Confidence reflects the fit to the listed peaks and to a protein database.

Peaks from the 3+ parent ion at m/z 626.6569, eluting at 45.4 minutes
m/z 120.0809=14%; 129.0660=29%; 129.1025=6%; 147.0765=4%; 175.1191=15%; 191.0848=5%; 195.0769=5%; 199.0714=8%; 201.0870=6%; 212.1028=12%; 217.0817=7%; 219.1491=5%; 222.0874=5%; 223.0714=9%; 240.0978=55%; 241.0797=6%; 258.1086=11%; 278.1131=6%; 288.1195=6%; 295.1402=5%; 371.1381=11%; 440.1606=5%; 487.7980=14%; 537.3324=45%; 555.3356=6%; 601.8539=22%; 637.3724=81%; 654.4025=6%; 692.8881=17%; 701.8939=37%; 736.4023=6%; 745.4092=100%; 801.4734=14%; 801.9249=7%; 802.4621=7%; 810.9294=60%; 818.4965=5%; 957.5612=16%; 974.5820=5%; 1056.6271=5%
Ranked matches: {"EQMSEAEVGVFVQRLR": 0.99}
Modified residues: none
Elemental formula: C80H132N24O26S
Theoretical neutral mass: 1876.9465 Da
Share of listed intensity explained: 85%
Backbone bonds with an ion: 9 of 15
Protein: Enoyl-CoA hydratase domain-containing protein 2, mitochondrial (ECHDC2, Q86YB7)
Taxon: Homo sapiens
Observed mass: 1876.949 Da
Order not shown by the fragments: E1-Q2, G9-V10, F11-L15
Marked peaks: 175.1191 (y1) | 818.4965 (y6) | 974.5820 (y8) | 487.7980 (y8^2) | 537.3324 (y9^2) | 601.8539 (y10^2) | 637.3724 (y11^2) | 701.8939 (y12^2) | 745.4092 (y13^2) | 810.9294 (y14^2) | 258.1086 (b2) | 555.3356 (y4-NH3) | 654.4025 (y5-NH3) | 801.4734 (y6-NH3) | 957.5612 (y8-NH3) | 1056.6271 (y9-NH3) | 692.8881 (y12-H2O^2) | 736.4023 (y13-H2O^2) | 801.9249 (y14-H2O^2) | 240.0978 (b2-H2O) | 241.0797 (b2-NH3) | 371.1381 (b3-H2O) | 199.0714 (int(SE-H2O)) | 201.0870 (int(EA)) | 217.0817 (int(SE)) | 288.1195 (int(SEA)) | 120.0809 (Imm-F)

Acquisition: Sample: Homo sapiens. Peptides were produced with trypsin as the protease. Peptides were fragmented with HCD.